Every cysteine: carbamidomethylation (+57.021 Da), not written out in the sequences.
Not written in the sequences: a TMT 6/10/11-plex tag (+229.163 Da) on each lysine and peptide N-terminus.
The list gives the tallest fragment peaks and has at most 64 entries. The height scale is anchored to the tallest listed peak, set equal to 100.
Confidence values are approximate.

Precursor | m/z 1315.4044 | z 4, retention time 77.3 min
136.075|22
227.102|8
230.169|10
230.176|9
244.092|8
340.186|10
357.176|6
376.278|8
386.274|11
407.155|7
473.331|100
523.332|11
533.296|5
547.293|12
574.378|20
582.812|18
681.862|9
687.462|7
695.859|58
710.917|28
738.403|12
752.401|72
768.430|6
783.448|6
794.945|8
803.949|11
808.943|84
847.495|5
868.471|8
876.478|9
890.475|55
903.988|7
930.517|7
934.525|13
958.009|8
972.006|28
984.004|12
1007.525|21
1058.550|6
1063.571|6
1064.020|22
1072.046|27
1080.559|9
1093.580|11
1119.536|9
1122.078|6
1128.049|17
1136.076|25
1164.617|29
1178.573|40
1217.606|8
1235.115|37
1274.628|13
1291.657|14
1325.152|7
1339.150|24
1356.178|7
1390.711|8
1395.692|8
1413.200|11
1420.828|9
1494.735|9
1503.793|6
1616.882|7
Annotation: {"376.278": "y1+ +K", "473.331": "y2+ +P", "574.378": "y3+ +T", "687.462": "y4+ +L", "847.495": "y5+ +C", "934.525": "y6+ +S", "1063.571": "y7+ +E", "1420.828": "y8+ +K", "710.917": "y8++", "768.430": "y9++ +D", "803.949": "y10++ +A", "868.471": "y11++ +E", "903.988": "y12++ +A", "984.004": "y13++ +C", "1064.020": "y14++ +C", "1128.049": "y15++ +Q", "1178.573": "y16++ +T", "1235.115": "y17++ +L", "1291.657": "y18++ +I", "1356.178": "y19++ +E", "1413.200": "y20++ +N", "1494.735": "y21++ +Y", "386.274": "b1+ +R", "523.332": "b2+ +H", "783.448": "b4+ +PY", "930.517": "b5+ +F", "1093.580": "b6+ +Y", "547.293": "b6++", "1164.617": "b7+ +A", "582.812": "b7++", "1390.711": "b9+ +PE", "695.859": "b9++", "1503.793": "b10+ +L", "752.401": "b10++", "1616.882": "b11+ +L", "808.943": "b11++", "890.475": "b12++ +Y", "972.006": "b13++ +Y", "1007.525": "b14++ +A", "1072.046": "b15++ +E", "1136.076": "b16++ +Q", "1217.606": "b17++ +Y", "1274.628": "b18++ +N", "1339.150": "b19++ +E", "1395.692": "b20++ +I", "794.945": "y10-H2O++", "1119.536": "y15-NH3++", "227.102": "internal PE", "244.092": "internal NE", "340.186": "internal PEL", "357.176": "internal NEI", "407.155": "internal YNE", "136.075": "Imm-Y", "230.169": "tag ion"}
Possible sequences:
1. RHPYFYAPELLYYAEQYNEILTQCCAEADKESCLTPK [secure]
Protein: Albumin (Alb, P07724) | Taxon: Mus musculus | Neutral mass: 5257.588 Da | Residues the ladder does not order: P3-Y4, P8-E9

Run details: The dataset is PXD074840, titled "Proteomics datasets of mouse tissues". Taxon: Mus musculus. The sample: strain: C57BL/6N; sex: male and female mixed in TMT set. Digestion: trypsin. Tandem mass spectra were obtained on Orbitrap Exploris 240 by means of HCD fragmentation.